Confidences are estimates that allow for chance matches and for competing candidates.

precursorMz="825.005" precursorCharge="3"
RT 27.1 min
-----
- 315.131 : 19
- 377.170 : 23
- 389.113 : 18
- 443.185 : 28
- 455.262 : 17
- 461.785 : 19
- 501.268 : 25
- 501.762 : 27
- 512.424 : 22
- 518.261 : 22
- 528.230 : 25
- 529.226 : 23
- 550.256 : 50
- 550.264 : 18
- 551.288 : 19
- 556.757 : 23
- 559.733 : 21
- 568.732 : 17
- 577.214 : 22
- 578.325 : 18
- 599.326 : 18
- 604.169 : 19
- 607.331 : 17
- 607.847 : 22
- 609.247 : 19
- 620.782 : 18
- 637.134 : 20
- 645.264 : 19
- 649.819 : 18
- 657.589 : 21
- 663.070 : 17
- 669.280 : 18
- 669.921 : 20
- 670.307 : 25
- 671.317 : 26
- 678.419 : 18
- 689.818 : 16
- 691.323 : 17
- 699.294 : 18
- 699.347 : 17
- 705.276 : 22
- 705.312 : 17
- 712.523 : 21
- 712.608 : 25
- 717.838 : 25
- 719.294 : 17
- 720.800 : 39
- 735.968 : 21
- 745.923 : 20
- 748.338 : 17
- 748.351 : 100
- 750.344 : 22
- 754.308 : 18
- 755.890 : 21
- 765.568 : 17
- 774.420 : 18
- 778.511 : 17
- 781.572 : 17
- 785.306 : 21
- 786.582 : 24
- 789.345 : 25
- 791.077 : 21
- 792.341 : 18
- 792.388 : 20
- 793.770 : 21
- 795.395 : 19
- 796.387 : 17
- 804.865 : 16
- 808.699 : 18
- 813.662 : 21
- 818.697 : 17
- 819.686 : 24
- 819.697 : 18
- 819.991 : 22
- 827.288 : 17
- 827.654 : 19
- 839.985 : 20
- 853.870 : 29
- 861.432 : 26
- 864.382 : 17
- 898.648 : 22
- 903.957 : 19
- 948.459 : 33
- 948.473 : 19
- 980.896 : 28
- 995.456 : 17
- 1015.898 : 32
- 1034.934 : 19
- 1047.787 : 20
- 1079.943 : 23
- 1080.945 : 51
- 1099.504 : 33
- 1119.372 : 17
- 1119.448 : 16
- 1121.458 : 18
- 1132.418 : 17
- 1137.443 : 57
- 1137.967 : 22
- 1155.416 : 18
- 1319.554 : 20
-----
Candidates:
1. AQDGAAMEMQPLKS(+79.97)EEGGDGDEK [60%]
Observed mass: 2471.993 Da
Assigned peaks:
b3	315.131
b5	443.185
b7	645.264
y13²⁺	720.800
precursor-H3PO4³⁺	792.341
y18²⁺	1015.898
y20²⁺	1079.943
y21²⁺	1137.443
b22-NH3²⁺	1155.416

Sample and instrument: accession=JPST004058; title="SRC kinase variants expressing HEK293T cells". The origin of the sample is Homo sapiens. Sample conditions: strain: HEK293T; material: cell lysate; extract: TiO2 phosphopeptide enrichment. The peptides come from proteins digested with trypsin.